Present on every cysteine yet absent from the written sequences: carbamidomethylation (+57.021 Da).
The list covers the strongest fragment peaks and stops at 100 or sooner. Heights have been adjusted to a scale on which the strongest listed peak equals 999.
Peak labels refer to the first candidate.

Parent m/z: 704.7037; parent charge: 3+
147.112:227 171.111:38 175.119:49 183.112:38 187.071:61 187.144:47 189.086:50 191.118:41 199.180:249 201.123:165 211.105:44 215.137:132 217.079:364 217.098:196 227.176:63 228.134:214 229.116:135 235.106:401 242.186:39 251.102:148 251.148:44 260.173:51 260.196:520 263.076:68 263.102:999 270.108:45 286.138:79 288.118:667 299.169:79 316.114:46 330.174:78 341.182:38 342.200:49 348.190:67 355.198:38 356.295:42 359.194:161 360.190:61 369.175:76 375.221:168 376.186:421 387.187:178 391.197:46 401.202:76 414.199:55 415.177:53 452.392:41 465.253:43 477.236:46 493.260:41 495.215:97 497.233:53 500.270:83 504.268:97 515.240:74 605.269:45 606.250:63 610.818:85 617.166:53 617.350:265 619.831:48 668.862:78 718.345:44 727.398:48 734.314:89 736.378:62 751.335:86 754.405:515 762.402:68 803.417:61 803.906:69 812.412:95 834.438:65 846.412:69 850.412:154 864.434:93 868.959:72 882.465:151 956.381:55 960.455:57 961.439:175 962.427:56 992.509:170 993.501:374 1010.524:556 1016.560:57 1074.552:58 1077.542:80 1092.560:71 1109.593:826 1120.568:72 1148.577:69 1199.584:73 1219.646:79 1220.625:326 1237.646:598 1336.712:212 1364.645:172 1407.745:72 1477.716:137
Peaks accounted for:
b_2 263.102
y_9 1109.593
int(TDA) 288.118
y_10 1237.646
y_8 1010.524
y_2 260.196
y_6 754.405
b_3 376.186
a_2 235.106
y_8-NH3 993.501
int(TD) 217.079
y_10-NH3 1220.625
y_5 617.350
int(II-CO) 199.180
y_1 147.112
int(VQ) 228.134
y_11 1336.712
int(TDAV) 387.187
y_8-H2O 992.509
y_3 375.221
int(DI-CO) 201.123
y_7 882.465
int(DI) 229.116
int(IT) 215.137
int(HLED) 495.215
y_4 504.268
y_14^2+ 812.412
y_10-NH3^2+ 610.818
int(DAV) 286.138
int(AVQ) 299.169
y_10-H2O 1219.646
y_11^2+ 668.862
int(ITDA) 401.202
y_15^2+ 868.959
y_12 1407.745
y_9-NH3 1092.560
y_14-NH3^2+ 803.906
a_3 348.190
int(II) 227.176
y_14-H2O^2+ 803.417
int(DA) 187.071
int(DAVQ) 414.199
int(TD-CO) 189.086
int(DII) 342.200
int(IT-CO) 187.144
int(TDA-H2O) 270.108
int(HL) 251.148
y_2-H2O 242.186
int(AV) 171.111
Sequence: FDIITDAVQVQQHLEDLK
Est. probability: 99%
Chemical formula: C94H150N24O31
Share of listed intensity explained: 74%
Bonds covered: 15 of 17
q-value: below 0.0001
Protein's organism: Mytilus edulis
Observed mass: 2111.089 Da
Residues the ladder does not order: F1-D2, T5-D6

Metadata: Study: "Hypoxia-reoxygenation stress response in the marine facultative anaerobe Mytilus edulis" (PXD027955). The sample derives from Mytilus edulis. Sample conditions: material: digestive gland mitochondria; extract: phosphoprotein enrichment; treatment: normoxic control. The digestion used trypsin. Which instrument? Q Exactive.